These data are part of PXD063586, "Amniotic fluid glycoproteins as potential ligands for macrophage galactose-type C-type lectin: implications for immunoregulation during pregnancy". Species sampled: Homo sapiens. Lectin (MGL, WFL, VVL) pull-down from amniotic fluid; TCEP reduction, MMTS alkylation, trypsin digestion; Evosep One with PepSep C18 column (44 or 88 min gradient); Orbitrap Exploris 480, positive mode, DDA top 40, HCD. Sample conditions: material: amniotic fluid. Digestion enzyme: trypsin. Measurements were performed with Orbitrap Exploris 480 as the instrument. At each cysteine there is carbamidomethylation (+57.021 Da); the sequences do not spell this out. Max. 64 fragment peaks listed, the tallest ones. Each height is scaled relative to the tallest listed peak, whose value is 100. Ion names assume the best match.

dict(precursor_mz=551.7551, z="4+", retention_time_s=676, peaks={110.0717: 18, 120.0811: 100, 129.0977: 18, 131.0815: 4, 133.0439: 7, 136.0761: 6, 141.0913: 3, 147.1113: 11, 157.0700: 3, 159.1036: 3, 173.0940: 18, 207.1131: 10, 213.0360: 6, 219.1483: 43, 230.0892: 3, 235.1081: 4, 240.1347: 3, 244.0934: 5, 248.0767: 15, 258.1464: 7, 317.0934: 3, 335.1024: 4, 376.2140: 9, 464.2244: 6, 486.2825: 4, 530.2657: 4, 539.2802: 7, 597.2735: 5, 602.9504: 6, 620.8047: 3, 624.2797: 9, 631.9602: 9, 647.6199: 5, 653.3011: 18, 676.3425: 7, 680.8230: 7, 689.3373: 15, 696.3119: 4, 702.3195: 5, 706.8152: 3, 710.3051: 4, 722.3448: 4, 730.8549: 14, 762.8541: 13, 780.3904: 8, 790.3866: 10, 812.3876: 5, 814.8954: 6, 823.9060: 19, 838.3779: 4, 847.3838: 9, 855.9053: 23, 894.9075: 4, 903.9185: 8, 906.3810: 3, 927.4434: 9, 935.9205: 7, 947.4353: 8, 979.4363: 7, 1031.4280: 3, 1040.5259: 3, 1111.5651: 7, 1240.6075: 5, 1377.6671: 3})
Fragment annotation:
147.1113	y1 +K
539.2802	y4 +YTQ
676.3425	y5 +H
790.3866	y6 +N
927.4434	y7 +H
464.2244	y7++
1040.5259	y8 +L
1111.5651	y9 +A
1240.6075	y10 +E
620.8047	y10++
1377.6671	y11 +H
689.3373	y11++
762.8541	y12++ +M[+15.9949]
812.3876	y13++ +V
855.9053	y14++ +S
935.9205	y15++ +C
624.2797	y15+++
979.4363	y16++ +S
702.3195	y17+++ +F
258.1464	y2-NH3
680.8230	y11-NH3++
730.8549	y12-CH4SO++
780.3904	y13-CH4SO++
823.9060	y14-CH4SO++
847.3838	y14-NH3++
903.9185	y15-CH4SO++
947.4353	y16-CH4SO++
906.3810	b15-NH3++
219.1483	a2
207.1131	internal FS-CO
235.1081	internal FS
317.0934	internal SCS-H2O
335.1024	internal SCS
110.0717	immonium H
120.0811	immonium F
133.0439	immonium C(cam)
136.0761	immonium Y
Putative peptide: VFSCSVM[+15.9949]HEALHNHYTQK
Assignment confidence: confident
Mods: oxidation on M7
Formula: C95H142N28O29S2
Theoretical neutral mass: 2202.9939 Da
Intensity explained: 71%
Observed mass: 2202.991 Da
Stretches of unproven order: Y15-Q17